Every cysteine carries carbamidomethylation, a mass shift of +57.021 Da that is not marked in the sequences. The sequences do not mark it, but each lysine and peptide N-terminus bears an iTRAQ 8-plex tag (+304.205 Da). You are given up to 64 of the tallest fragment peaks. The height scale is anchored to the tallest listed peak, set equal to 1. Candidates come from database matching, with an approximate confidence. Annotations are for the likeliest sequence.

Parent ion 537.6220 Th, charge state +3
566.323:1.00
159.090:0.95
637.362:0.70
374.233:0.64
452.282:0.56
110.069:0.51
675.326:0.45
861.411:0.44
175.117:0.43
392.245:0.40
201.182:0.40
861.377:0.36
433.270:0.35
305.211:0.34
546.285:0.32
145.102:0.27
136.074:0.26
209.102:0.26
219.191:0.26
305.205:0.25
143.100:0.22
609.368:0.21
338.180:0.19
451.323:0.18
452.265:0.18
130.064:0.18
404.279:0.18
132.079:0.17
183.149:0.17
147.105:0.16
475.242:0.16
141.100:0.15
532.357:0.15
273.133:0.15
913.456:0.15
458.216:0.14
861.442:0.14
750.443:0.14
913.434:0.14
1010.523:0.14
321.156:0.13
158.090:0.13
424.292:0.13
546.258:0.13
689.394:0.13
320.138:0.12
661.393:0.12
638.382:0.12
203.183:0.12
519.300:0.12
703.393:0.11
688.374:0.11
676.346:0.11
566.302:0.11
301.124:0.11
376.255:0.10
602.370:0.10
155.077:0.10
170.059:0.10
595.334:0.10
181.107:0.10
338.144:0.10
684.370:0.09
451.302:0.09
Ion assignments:
y1: 175.117
y2: 338.180
y3: 475.242
y4: 546.285
y5: 675.326
y6: 861.411
b1: 452.282
b2: 566.323
b3: 637.362
b4: 750.443
y1-NH3: 158.090
y2-NH3: 321.156
y3-NH3: 458.216
a1: 424.292
a3: 609.368
internal AH-CO: 181.107
internal AH: 209.102
internal EAH-H2O: 320.138
internal EAH: 338.144
immonium H: 110.069
immonium Y: 136.074
immonium W: 159.090
whole tag: 305.211
Proposed peptide: FNALWEAHYR (confidence 0.99)
Calculated monoisotopic mass: 1609.8308 Da
Precursor error: +8.3 ppm
Explained intensity: 51%
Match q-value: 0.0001
Organism: Arachis hypogaea
Neutral mass: 1609.844 Da
Order not fixed by the main ion series: none

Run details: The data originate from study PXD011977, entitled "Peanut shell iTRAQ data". Species of origin: Arachis hypogaea. Sample conditions: run type: fraction series; material: shell; extract: high-pH reversed-phase peptide fraction; itraq channels: mixed treatment conditions. The protease used was trypsin. Mass spectrometer: TripleTOF 5600.